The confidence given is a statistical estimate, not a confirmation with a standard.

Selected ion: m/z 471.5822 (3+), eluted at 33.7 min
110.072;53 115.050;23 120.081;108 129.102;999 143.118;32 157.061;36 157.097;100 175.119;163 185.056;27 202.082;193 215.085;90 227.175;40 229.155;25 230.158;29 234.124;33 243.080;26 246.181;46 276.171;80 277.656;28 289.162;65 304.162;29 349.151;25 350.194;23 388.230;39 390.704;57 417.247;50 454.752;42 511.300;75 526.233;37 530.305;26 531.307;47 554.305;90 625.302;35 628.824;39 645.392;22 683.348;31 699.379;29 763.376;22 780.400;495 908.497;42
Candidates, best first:
1) GVSNFKPEHLER - 99%
Modified residues: none | Precursor mass error: +2.8 ppm | Share of listed intensity explained: 77% | Bond coverage: 8 of 11 | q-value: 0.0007 | Observed mass: 1411.725 Da | Cleavage: one end was not made by the enzyme
Peaks accounted for: 110.07 = immonium H, 120.08 = immonium F, 129.10 = a2, 157.10 = b2, 175.12 = y1, 202.08 = internal SN, 276.17 = internal FK, 277.66 = y4 2+, 304.16 = y2, 349.15 = internal SNF, 390.70 = y6 2+, 417.25 = y3, 454.75 = y7 2+, 554.31 = y4, 628.82 = y10 2+, 683.35 = y5, 763.38 = y6-NH3, 780.40 = y6, 908.50 = y7

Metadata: The sample is from Streptomyces peucetius subsp. caesius. The industrial Streptomyces peucetius strain G001 was engineered with aclarubicin and rhodomycin pathway genes and a dnrS deletion to produce N,N-dimethylated anthracyclines. Label-free quantitative proteomics of the engineered strain MAG304, grown in E1 medium and harvested after 2, 3 or 4 days, was used to check whether the P450 DoxA is abundant enough. The peptides result from digestion with trypsin. Acquisition details: instrument Q Exactive HF, fragmentation HCD.